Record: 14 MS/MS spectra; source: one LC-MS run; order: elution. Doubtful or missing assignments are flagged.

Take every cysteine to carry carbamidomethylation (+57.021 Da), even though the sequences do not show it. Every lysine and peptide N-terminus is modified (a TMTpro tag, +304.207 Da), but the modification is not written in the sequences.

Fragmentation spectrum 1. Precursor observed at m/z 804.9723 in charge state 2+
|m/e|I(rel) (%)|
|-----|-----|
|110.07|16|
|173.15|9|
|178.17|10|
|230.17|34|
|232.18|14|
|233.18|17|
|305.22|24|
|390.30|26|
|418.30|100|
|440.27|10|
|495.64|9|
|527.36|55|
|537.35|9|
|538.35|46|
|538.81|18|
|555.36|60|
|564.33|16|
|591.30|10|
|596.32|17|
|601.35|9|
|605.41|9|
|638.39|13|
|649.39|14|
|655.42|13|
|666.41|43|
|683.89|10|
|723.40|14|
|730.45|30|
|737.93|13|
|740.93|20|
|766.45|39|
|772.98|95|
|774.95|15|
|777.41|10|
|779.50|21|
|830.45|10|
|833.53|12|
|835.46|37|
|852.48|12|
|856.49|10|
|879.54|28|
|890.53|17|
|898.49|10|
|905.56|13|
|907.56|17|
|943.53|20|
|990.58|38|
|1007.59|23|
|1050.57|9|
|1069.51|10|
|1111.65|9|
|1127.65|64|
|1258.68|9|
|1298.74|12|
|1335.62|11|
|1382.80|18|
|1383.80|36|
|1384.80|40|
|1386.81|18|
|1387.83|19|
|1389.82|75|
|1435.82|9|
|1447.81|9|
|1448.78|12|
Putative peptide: LHM[Oxidation]QLQSK (0.99)
Source protein: Beta-soluble NSF attachment protein (NAPB, Q9H115) | Residues: 71-78 | Observed mass: 1607.930 Da
Peak labels: 110.07 immonium H, 305.22 tag ion, 390.30 a1+, 418.30 b1+, 527.36 a2+, 537.35 b2-H2O+, 538.35 y2+, 555.36 b2+, 596.32 y7++, 638.39 b3-CH4SO+, 649.39 y3-NH3+, 666.41 y3+, 766.45 b4-CH4SO+, 772.98 precursor-CH4SO++, 779.50 y4+, 830.45 b4+, 879.54 b5-CH4SO+, 890.53 y5-NH3+, 907.56 y5+, 943.53 b5+, 1007.59 b6-CH4SO+, 1127.65 y7-CH4SO+

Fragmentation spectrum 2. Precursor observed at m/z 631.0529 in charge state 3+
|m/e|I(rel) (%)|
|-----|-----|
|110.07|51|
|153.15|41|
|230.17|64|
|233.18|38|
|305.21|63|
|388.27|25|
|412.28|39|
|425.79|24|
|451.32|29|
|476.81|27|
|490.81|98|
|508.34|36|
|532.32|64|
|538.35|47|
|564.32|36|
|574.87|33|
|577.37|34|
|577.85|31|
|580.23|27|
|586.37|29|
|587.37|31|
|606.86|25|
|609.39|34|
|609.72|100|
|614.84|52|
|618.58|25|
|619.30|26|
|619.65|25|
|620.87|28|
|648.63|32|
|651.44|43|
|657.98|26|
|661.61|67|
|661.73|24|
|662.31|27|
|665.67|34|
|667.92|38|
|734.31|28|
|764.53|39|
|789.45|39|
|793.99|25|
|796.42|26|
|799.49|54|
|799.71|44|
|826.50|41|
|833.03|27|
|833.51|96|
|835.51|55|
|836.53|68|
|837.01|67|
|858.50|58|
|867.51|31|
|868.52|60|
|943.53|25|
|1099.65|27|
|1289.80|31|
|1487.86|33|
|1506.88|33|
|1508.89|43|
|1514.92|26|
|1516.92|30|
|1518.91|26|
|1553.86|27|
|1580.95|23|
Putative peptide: KNEM[Oxidation]LLSK (0.90)
Source protein: Coiled-coil domain-containing protein 93 (CCDC93, Q567U6) | Residues: 618-625 | Observed mass: 1890.137 Da
Peak labels: 305.21 tag ion, 451.32 y1+, 490.81 b3++, 538.35 y2+, 564.32 b4++, 609.72 precursor-CH4SO+++, 620.87 b5++, 651.44 y3+, 764.53 y4+

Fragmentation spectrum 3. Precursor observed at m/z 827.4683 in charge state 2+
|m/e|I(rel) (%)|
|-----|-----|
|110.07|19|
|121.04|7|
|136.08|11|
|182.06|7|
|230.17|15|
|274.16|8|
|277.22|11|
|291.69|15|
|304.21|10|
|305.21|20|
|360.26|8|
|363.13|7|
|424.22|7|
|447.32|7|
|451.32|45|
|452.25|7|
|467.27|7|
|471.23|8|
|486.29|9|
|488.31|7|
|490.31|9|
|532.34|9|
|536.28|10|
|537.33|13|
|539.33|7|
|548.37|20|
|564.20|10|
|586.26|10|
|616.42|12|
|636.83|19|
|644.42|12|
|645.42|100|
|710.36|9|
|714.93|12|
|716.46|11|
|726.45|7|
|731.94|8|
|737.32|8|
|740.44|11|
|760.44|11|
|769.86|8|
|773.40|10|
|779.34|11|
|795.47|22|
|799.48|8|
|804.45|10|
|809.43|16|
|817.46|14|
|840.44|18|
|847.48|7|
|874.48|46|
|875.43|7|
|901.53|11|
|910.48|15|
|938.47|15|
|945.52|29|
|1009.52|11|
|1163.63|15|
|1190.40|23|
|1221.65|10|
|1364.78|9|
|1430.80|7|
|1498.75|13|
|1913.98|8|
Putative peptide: M[Oxidation]LCVNAPPK (0.99)
Source protein: Protein FAM98A (FAM98A, Q8NCA5) | Residues: 124-132 | Observed mass: 1652.922 Da
Peak labels: 305.21 tag ion, 451.32 y1+, 452.25 b1+, 537.33 a2+, 548.37 y2+, 645.42 y3+, 716.46 y4+, 760.44 b4-CH4SO+, 795.47 precursor-CH4SO++, 874.48 b5-CH4SO+, 910.48 a5+, 938.47 b5+, 945.52 b6-CH4SO+, 1009.52 b6+

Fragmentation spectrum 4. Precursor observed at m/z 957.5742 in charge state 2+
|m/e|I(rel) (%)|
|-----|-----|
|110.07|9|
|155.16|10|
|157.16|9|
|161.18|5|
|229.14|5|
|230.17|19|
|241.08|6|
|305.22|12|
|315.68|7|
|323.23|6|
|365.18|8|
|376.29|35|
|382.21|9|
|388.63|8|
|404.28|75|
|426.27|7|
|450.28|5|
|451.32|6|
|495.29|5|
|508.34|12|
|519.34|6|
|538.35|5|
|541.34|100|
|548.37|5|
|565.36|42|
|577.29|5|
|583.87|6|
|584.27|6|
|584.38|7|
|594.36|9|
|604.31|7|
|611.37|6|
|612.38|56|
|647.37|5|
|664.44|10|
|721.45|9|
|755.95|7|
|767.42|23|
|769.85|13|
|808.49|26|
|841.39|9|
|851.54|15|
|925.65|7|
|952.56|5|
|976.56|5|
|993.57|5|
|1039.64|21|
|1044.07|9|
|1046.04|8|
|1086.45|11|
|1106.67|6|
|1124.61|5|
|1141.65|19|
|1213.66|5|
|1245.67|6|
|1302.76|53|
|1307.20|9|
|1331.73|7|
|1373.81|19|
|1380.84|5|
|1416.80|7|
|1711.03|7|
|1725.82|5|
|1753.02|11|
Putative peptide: VHAPGLNLSGVGGK (0.99)
Source protein: Neuroblast differentiation-associated protein AHNAK (AHNAK, Q09666) | Residues: 5324-5337 | Observed mass: 1913.134 Da
Peak labels: 110.07 immonium H, 376.29 a1+, 382.21 internal-PGLN, 404.28 b1+, 451.32 y1+, 495.29 internal-PGLNL, 508.34 y2+, 541.34 b2+, 565.36 y3+, 584.38 a3+, 594.36 b3-H2O+, 612.38 b3+, 664.44 y4+, 721.45 y5+, 755.95 y13++, 808.49 y6+, 976.56 b7-NH3+, 993.57 b7+, 1106.67 b8+, 1302.76 y11+, 1373.81 y12+

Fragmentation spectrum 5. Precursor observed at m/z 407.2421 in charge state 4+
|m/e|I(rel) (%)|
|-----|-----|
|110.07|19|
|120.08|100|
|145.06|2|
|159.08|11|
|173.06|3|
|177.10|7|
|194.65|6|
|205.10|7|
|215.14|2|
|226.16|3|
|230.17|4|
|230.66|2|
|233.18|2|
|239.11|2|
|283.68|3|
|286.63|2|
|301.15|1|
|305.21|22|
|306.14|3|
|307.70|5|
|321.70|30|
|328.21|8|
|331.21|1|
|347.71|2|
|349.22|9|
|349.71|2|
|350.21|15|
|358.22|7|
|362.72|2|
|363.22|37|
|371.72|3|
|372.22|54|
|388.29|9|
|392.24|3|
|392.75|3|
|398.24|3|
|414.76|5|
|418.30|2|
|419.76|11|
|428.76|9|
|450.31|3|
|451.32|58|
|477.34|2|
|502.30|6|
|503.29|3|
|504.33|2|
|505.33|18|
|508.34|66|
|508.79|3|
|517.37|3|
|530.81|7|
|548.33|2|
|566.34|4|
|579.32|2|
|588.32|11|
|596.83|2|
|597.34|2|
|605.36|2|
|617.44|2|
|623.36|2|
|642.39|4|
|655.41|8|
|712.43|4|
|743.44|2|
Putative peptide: SLHTLFGDK (0.99)
Source protein: Albumin (ALB, P02768) | Residues: 89-97 | Observed mass: 1624.939 Da
Peak labels: 110.07 immonium H, 120.08 immonium F, 145.06 internal-GD-CO, 173.06 internal-GD, 177.10 internal-FG-CO, 205.10 internal-FG, 215.14 internal-TL, 226.16 y1++, 239.11 internal-HT, 283.68 y2++, 305.21 tag ion, 321.70 b3++, 363.22 b4-H2O++, 372.22 b4++, 392.24 b1+, 419.76 b5-H2O++, 428.76 b5++, 451.32 y1+, 477.34 a2+, 502.30 b6++, 505.33 b2+, 530.81 b7++, 548.33 y2-H2O+, 566.34 y2+, 579.32 b8-H2O++, 588.32 b8++, 605.36 y3-H2O+, 623.36 y3+, 642.39 b3+, 743.44 b4+

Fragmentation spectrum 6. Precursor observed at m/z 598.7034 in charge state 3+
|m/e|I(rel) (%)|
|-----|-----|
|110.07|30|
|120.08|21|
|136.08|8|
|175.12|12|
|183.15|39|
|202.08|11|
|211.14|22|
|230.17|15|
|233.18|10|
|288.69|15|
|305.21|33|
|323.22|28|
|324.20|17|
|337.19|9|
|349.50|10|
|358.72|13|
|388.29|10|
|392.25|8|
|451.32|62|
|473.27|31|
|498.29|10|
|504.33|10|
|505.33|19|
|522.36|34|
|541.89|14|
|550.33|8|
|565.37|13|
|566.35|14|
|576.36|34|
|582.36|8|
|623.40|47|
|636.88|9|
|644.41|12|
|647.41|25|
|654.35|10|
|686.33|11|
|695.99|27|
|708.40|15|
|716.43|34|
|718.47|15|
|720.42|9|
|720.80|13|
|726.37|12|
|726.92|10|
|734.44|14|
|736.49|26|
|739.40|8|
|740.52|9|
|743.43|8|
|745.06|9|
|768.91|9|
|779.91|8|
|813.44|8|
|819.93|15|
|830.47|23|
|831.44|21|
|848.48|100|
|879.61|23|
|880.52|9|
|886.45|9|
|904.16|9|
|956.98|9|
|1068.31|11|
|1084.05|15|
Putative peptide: SLAASNPILTAK (0.99)
Source protein: Telomerase-binding protein EST1A (SMG6, Q86US8) | Residues: 792-803 | Observed mass: 1793.088 Da
Peak labels: 183.15 internal-PI-CO, 202.08 internal-SN, 211.14 internal-PI, 305.21 tag ion, 392.25 b1+, 451.32 y1+, 505.33 b2+, 522.36 y2+, 576.36 b3+, 623.40 y3+, 636.88 y10-NH3++, 647.41 b4+, 716.43 b5-H2O+, 718.47 y4-H2O+, 734.44 b5+, 736.49 y4+, 830.47 b6-H2O+, 848.48 b6+

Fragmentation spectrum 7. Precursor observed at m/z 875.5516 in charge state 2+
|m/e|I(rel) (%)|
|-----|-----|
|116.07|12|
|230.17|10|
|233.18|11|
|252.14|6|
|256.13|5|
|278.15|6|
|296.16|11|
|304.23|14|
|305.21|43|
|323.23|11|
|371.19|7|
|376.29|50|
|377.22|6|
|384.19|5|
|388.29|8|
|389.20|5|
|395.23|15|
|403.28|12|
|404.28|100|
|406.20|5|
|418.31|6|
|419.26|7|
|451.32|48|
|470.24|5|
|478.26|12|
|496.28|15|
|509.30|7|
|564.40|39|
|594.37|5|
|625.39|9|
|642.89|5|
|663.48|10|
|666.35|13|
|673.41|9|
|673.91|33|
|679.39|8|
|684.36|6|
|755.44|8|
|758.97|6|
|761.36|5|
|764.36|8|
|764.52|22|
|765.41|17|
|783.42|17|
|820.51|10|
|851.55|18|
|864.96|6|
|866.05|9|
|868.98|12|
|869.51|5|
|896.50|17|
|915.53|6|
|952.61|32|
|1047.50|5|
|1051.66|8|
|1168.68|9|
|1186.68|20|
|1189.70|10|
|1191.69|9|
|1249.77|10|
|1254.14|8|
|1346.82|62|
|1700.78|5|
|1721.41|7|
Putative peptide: VPPTVTSTVLK (0.99)
Source protein: Collagen alpha-1(XII) chain (COL12A1, Q99715) | Residues: 1043-1053 | Observed mass: 1749.089 Da
Peak labels: 278.15 internal-PPT-H2O, 296.16 internal-PPT, 305.21 tag ion, 376.29 a1+, 389.20 internal-TVTS, 395.23 internal-PPTV, 404.28 b1+, 451.32 y1+, 496.28 internal-PPTVT, 564.40 y2+, 625.39 y9++, 663.48 y3+, 673.91 y10++, 764.52 y4+, 851.55 y5+, 952.61 y6+, 1051.66 y7+, 1168.68 b9-H2O+, 1186.68 b9+, 1249.77 y9+, 1346.82 y10+

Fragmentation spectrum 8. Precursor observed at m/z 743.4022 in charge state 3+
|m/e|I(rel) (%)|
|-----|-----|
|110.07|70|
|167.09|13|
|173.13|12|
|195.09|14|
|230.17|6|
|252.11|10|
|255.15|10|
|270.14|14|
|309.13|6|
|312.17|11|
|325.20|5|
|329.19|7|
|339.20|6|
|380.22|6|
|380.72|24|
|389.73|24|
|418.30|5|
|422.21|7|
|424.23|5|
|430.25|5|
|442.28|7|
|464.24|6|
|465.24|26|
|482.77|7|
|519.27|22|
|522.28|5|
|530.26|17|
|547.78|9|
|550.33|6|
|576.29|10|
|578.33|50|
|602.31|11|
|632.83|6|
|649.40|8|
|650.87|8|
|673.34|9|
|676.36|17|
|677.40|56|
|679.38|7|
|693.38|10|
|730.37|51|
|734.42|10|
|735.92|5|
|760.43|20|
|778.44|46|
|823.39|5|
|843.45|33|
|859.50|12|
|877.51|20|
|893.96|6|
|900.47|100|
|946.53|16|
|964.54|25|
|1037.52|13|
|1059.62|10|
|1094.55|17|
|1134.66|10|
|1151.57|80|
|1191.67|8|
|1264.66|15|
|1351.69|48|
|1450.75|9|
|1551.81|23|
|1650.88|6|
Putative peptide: CLVTVSIGGHGLGACLGPR (0.99)
Source protein: Filamin-C (FLNC, Q14315) | Residues: 1639-1657 | Observed mass: 2227.185 Da
Peak labels: 110.07 immonium H, 167.09 internal-GH-CO, 195.09 internal-GH, 252.11 internal-GGH, 255.15 y2-NH3+, 309.13 internal-GGHG, 312.17 y3-NH3+, 329.19 y3+, 442.28 y4+, 465.24 b1+, 519.27 y10++, 547.78 y11++, 550.33 a2+, 576.29 y12++, 578.33 b2+, 602.31 y5+, 632.83 y13++, 649.40 a3+, 673.34 y6+, 677.40 b3+, 693.38 b11++, 730.37 y7+, 760.43 b4-H2O+, 778.44 b4+, 843.45 y8+, 859.50 b5-H2O+, 877.51 b5+, 893.96 b15++, 900.47 y9+, 946.53 b6-H2O+, 964.54 b6+, 1037.52 y10+, 1059.62 b7-H2O+, 1094.55 y11+, 1134.66 b8+, 1151.57 y12+, 1191.67 b9+, 1264.66 y13+, 1351.69 y14+, 1450.75 y15+, 1551.81 y16+, 1650.88 y17+

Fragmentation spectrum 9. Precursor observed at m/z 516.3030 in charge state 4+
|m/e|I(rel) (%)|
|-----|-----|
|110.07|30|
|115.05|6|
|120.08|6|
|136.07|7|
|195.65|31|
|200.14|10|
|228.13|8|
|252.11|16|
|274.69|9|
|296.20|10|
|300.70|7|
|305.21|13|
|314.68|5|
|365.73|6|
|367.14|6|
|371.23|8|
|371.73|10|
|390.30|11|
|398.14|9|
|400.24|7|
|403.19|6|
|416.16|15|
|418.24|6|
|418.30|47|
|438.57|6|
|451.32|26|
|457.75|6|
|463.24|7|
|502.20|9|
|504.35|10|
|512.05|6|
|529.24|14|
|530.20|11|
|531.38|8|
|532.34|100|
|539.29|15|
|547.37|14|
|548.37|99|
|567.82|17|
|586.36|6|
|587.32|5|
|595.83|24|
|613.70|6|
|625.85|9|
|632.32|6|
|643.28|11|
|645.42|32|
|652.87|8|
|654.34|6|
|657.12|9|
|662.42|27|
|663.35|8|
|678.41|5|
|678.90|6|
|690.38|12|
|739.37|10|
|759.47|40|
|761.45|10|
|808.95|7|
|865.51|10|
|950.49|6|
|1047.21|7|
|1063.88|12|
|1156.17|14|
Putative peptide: INLNLIYDHNPK (0.99)
Source protein: Elongator complex protein 1 (ELP1, O95163) | Residues: 750-761 | Observed mass: 2061.183 Da
Peak labels: 110.07 immonium H, 136.07 immonium Y, 200.14 internal-NL-CO, 228.13 internal-NL, 252.11 internal-HN, 274.69 y2++, 305.21 tag ion, 367.14 internal-DHN, 390.30 a1+, 400.24 y4++, 416.16 internal-YDH, 418.30 b1+, 451.32 y1+, 457.75 y5++, 504.35 a2+, 512.05 precursor-NH3++++, 529.24 internal-IYDH, 530.20 internal-YDHN, 532.34 b2+, 539.29 y6++, 548.37 y2+, 587.32 y7-NH3++, 595.83 y7++, 645.42 b3+, 662.42 y3+, 759.47 b4+

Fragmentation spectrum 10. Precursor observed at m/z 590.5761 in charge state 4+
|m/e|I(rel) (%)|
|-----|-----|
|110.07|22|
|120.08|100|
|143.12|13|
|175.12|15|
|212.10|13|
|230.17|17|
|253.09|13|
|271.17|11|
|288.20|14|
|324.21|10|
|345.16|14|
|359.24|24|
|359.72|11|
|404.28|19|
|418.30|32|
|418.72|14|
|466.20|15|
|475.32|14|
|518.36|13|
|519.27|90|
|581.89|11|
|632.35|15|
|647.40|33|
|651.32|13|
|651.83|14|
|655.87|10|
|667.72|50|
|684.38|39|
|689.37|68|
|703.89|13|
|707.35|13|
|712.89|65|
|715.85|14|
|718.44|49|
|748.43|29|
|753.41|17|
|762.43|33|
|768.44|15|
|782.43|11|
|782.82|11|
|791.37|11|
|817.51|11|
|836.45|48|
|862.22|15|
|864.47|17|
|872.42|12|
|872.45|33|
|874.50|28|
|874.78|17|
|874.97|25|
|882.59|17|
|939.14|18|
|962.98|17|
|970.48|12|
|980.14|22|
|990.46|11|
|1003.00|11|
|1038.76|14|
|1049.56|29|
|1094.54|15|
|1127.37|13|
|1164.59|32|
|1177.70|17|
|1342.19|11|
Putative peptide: ITQAVLGAHDGGVFGLCALR (0.99)
Source protein: Echinoderm microtubule-associated protein-like 2 (EML2, O95834) | Residues: 285-304 | Observed mass: 2358.275 Da
Peak labels: 110.07 immonium H, 120.08 immonium F, 175.12 y1+, 253.09 internal-HD, 271.17 y2-NH3+, 288.20 y2+, 345.16 internal-LCA, 359.24 y3+, 418.30 b1+, 418.72 y7++, 519.27 y4+, 632.35 y5+, 647.40 b3+, 651.32 y12++, 651.83 y12++ isotope, 655.87 b10++, 684.38 b11++, 689.37 y6+, 703.89 b12-H2O++, 712.89 b12++, 718.44 b4+, 753.41 b13-H2O++, 762.43 b13++, 817.51 b5+, 836.45 y7+, 864.47 b15++, 962.98 y19-NH3++, 1049.56 y10+, 1164.59 y11+, 1177.70 b9-H2O+

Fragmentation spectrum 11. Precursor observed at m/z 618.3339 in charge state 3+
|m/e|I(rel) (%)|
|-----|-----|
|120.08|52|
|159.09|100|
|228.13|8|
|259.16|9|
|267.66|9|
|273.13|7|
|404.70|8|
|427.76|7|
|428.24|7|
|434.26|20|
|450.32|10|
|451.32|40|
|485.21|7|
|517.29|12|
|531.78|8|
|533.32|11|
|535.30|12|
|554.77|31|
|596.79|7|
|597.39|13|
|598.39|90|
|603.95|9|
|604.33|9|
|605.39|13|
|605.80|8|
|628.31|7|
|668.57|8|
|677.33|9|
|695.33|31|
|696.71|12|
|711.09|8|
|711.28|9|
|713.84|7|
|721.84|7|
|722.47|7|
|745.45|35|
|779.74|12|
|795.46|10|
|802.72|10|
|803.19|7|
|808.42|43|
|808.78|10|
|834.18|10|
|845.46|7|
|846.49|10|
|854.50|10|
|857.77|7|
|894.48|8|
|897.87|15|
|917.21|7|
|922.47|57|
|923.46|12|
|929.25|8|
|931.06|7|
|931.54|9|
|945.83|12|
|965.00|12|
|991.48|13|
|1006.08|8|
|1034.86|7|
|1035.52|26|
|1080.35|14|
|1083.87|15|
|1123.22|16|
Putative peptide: ETCLNWFFK (0.99)
Source protein: VPS35 endosomal protein-sorting factor-like (VPS35L, Q7Z3J2) | Residues: 275-283 | Observed mass: 1851.980 Da
Peak labels: 120.08 immonium F, 159.09 immonium W, 228.13 internal-LN, 434.26 b1+, 451.32 y1+, 517.29 b2-H2O+, 535.30 b2+, 598.39 y2+, 677.33 b3-H2O+, 695.33 b3+, 745.45 y3+, 808.42 b4+, 922.47 b5+, 931.54 y4+

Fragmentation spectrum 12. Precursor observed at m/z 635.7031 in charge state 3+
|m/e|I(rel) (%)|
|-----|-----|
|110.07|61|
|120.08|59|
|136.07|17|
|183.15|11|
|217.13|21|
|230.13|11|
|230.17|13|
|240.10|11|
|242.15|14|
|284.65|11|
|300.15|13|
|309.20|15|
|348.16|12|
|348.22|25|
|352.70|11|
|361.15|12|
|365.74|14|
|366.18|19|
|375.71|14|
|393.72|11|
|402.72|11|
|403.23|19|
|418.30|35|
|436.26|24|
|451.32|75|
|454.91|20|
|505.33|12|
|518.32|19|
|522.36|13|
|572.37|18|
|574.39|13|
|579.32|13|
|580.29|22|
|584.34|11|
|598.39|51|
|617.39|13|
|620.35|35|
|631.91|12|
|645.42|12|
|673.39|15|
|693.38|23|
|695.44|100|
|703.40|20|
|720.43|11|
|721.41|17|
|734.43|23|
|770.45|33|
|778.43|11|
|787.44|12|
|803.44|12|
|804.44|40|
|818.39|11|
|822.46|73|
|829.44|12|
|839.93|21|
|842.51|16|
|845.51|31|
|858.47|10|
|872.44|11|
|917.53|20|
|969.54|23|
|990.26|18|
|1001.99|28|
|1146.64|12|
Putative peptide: SLDTTLQFPFK (0.98)
Source protein: Proto-oncogene vav (VAV1, P15498) | Residues: 756-766 | Observed mass: 1904.087 Da
Peak labels: 120.08 immonium F, 348.22 y3++, 451.32 y1+, 505.33 b2+, 584.34 y7-NH3++, 598.39 y2+, 620.35 b3+, 695.44 y3+, 703.40 b4-H2O+, 721.41 b4+, 804.44 b5-H2O+, 822.46 b5+, 842.51 y4+, 917.53 b6-H2O+

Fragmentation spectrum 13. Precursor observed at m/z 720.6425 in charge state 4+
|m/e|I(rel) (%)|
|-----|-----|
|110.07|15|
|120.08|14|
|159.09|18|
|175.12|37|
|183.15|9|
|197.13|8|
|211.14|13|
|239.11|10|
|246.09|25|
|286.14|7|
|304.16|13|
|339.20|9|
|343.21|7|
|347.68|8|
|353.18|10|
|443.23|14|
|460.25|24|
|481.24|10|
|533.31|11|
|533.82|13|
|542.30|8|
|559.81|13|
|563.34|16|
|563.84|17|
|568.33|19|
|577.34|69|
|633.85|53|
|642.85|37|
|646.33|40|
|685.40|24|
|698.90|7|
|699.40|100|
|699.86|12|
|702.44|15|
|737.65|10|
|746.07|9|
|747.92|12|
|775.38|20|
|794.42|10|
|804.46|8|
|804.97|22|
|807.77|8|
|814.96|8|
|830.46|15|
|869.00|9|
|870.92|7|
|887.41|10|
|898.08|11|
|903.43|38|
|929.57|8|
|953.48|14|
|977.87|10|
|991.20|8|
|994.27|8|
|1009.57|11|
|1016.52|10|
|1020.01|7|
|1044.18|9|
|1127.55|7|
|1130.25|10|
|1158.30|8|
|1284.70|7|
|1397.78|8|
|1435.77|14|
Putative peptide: GIVQNLHSMLPIQQLQEWGVER (0.99)
Source protein: Sedoheptulokinase (SHPK, Q9UHJ6) | Residues: 405-426 | Observed mass: 2878.541 Da
Peak labels: 110.07 immonium H, 159.09 immonium W, 175.12 y1+, 183.15 internal-LP-CO, 211.14 internal-LP, 304.16 y2+, 339.20 internal-PIQ, 443.23 y4-NH3+, 460.25 y4+, 533.82 b7++, 568.33 b8-H2O++, 577.34 b8++, 633.85 b9-H2O++, 642.85 b9++, 646.33 y5+, 699.40 b10++, 702.44 b4+, 747.92 b11++, 775.38 y6+, 804.46 b12++, 903.43 y7+, 929.57 b6+, 1016.52 y8+, 1127.55 y9-NH3+, 1284.70 b9+, 1397.78 b10+

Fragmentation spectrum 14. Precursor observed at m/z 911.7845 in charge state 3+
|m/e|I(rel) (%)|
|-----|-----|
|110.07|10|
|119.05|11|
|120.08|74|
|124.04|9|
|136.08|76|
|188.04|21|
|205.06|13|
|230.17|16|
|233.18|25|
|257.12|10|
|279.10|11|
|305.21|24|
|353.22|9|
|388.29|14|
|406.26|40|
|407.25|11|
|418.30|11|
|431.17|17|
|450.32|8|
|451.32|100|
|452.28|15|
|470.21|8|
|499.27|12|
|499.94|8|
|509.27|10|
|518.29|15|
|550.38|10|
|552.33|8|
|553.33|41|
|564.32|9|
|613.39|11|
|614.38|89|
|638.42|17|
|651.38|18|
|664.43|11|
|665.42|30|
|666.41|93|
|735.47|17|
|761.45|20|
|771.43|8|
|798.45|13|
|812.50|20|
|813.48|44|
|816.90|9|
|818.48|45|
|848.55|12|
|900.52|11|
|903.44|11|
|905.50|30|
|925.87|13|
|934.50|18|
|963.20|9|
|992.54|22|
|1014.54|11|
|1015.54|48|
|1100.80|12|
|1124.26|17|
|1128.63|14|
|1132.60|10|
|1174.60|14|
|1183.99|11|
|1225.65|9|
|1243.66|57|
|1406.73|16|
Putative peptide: TFIFSDLDYMGM[Oxidation]SSGFYK (0.70); or TFIFSDLDYM[Oxidation]GMSSGFYK (0.30)
Source protein: Tryptophan--tRNA ligase, cytoplasmic (WARS1, P23381) | Residues: 232-249 | Observed mass: 2732.332 Da
Peak labels under the best match: 120.08 immonium F, 136.08 immonium Y, 205.06 internal-GM[Oxidation], 279.10 internal-DY, 305.21 tag ion, 406.26 b1+, 431.17 internal-SDLD, 451.32 y1+, 553.33 b2+, 614.38 y2+, 638.42 a3+, 666.41 b3+, 761.45 y3+, 813.48 b4+, 818.48 y4+, 900.52 b5+, 905.50 y5+, 992.54 y6+, 1015.54 b6+, 1128.63 b7+, 1132.60 y8-CH4SO+, 1225.65 b8-H2O+, 1243.66 b8+, 1406.73 b9+

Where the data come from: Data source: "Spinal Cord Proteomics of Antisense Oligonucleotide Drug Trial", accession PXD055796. The sample is from Homo sapiens. Conditions of this sample: run type: fraction series; material: spinal cord tissue; extract: high-pH reversed-phase peptide fraction; fraction: 24. The proteins were cleaved with trypsin. Acquisition details: instrument Orbitrap Astral, fragmentation HCD.